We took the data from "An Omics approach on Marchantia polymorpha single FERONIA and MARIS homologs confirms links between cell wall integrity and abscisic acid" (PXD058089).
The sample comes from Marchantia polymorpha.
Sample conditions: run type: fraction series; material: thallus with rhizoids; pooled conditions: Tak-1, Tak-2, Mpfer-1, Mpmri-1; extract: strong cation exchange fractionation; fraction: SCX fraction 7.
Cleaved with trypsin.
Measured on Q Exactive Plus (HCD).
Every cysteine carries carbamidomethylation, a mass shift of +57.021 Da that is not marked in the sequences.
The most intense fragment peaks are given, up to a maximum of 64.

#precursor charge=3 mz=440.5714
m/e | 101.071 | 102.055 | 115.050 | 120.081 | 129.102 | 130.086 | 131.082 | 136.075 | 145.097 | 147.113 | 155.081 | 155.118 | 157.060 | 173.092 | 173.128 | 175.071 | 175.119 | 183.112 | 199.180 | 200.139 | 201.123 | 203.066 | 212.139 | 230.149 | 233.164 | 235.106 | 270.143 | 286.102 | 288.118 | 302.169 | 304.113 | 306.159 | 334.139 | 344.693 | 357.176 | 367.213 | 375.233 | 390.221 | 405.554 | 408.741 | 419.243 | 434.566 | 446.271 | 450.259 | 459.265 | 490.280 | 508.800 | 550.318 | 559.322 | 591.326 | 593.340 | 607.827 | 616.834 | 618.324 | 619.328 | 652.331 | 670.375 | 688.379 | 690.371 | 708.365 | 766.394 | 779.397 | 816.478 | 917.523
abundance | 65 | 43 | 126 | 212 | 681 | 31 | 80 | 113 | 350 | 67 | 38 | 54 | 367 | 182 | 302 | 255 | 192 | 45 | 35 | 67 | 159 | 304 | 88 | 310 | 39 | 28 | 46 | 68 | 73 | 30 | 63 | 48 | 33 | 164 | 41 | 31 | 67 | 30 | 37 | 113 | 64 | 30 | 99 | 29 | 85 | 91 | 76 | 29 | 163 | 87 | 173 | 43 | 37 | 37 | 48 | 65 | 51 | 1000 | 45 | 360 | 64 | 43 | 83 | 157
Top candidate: SDTVTKPTALMR, probability 99%
PTMs: none
Molecular formula: C55H98N16O19S
Monoisotopic mass: 1318.6915 Da
Mass error: +0.7 ppm
Intensity explained: 60%
Bond coverage: 11 of 11
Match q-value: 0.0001
Protein's organism: Marchantia polymorpha
Neutral mass: 1318.692 Da
Ion assignments: 145.097 is internal-TA-CO, 155.081 is internal-TA-H2O, 173.092 is internal-TA, 173.128 is internal-TV-CO, 175.071 is a2+, 175.119 is y1+, 183.112 is internal-TV-H2O, 201.123 is internal-TV, 203.066 is b2+, 212.139 is internal-TK-H2O, 230.149 is internal-TK, 270.143 is internal-PTA, 286.102 is b3-H2O+, 302.169 is internal-TVT, 304.113 is b3+, 306.159 is y2+, 344.693 is y6++, 408.741 is y7++, 419.243 is y3+, 434.566 is p-H2O+++, 450.259 is y8-H2O++, 459.265 is y8++, 490.280 is y4+, 508.800 is y9++, 550.318 is y10-H2O++, 559.322 is y10++, 591.326 is y5+, 607.827 is y11-H2O++, 616.834 is y11++, 670.375 is y6-H2O+, 688.379 is y6+, 816.478 is y7+, 917.523 is y8+